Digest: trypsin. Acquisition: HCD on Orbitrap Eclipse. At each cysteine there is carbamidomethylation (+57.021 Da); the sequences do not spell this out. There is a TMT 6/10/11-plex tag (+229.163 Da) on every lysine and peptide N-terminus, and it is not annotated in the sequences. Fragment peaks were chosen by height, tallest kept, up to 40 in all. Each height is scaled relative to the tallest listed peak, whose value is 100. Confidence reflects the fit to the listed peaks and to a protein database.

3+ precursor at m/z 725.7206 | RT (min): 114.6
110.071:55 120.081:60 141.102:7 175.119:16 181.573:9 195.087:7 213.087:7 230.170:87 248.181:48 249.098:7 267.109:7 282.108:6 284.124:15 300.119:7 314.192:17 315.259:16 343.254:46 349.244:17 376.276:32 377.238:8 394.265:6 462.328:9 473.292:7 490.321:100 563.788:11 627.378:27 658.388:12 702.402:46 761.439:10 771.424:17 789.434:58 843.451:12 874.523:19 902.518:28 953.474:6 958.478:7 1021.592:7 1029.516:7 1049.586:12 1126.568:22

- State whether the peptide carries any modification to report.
  None.

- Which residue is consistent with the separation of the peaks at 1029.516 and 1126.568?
  They sit 97.052 apart, and that matches proline (P) (residue mass 97.053).

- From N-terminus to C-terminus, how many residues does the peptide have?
  The peptide has 15 residues.

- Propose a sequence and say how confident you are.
  LFPDSLFPADSEHNK
Est. probability: 99%

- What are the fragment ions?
  110.071 -> imm H | 120.081 -> imm F | 213.087 -> PD internal | 230.170 -> whole tag | 249.098 -> EH-H2O internal | 267.109 -> EH internal | 282.108 -> PDS-H2O internal | 284.124 -> PAD internal | 300.119 -> PDS internal | 314.192 -> y_3^2 | 315.259 -> a_1 | 343.254 -> b_1 | 376.276 -> y_1 | 462.328 -> a_2 | 473.292 -> y_2-NH3 | 490.321 -> b_2 | 563.788 -> y_8^2 | 627.378 -> y_3 | 702.402 -> b_4 | 761.439 -> a_5 | 771.424 -> b_5-H2O | 789.434 -> b_5 | 843.451 -> y_5 | 874.523 -> a_6 | 902.518 -> b_6 | 958.478 -> y_6 | 1021.592 -> a_7 | 1029.516 -> y_7 | 1049.586 -> b_7 | 1126.568 -> y_8